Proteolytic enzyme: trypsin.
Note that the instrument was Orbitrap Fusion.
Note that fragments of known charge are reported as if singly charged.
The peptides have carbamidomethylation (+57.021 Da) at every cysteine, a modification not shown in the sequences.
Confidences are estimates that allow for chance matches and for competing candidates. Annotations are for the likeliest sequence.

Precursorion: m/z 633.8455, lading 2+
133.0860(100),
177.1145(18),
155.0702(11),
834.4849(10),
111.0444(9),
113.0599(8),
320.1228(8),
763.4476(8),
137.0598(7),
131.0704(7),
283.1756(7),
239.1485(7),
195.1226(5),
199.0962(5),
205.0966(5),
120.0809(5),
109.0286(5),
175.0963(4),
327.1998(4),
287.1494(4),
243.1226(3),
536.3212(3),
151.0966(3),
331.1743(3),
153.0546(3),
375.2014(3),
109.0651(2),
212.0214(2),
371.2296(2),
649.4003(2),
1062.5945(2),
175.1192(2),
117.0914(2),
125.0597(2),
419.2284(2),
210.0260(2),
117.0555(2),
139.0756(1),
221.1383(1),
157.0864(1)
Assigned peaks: y1 at 175.1192, y4 at 536.3212, y5 at 649.4003, y6 at 763.4476, y7 at 834.4849, y9 at 1062.5945, b2 at 205.0966, b3 at 320.1228, imm. F at 120.0809
Putative IDs:
1. GFDLANITFIR (0.99)
Chemical formula: C59H91N15O16
Monoisotopic mass: 1265.6768 Da
Precursor mass error: -0.3 ppm
Bond coverage: 7 of 10
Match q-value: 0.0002